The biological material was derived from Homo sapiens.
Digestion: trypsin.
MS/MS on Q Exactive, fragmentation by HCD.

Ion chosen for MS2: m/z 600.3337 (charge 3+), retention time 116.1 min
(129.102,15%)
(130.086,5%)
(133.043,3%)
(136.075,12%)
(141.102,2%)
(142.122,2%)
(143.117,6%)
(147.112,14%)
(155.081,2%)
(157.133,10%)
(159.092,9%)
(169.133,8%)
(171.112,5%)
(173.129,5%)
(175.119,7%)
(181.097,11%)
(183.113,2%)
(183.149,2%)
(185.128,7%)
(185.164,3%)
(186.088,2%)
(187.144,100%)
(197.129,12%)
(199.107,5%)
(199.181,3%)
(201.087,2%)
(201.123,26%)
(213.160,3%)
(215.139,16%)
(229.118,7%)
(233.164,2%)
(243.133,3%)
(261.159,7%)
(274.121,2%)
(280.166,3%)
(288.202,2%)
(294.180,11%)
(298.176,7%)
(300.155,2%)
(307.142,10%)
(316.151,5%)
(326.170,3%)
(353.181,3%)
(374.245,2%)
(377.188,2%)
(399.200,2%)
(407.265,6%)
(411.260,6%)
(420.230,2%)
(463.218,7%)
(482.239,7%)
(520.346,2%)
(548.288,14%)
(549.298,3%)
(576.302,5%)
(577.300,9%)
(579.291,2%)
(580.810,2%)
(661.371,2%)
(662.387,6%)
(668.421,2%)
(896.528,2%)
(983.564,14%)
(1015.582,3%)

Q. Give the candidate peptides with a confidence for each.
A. DLPTVLPPGFTIGAIC[Carbamidomethyl]K
Match probability: 99%
Also possible: none

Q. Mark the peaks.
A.
129.102: y1-H2O
130.086: y1-NH3
133.043: Imm-C(cam)
147.112: y1
201.123: a2
229.118: b2
298.176: a3
307.142: y2
326.170: b3
420.230: y3
548.288: y5
580.810: y11++
661.371: y6

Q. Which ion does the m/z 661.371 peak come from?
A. At m/z 661.371: y6, corresponding to the last 6 residues (IGAICK), charge 1+.

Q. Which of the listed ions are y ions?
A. y1, y2, y3, y5, y6 and y11.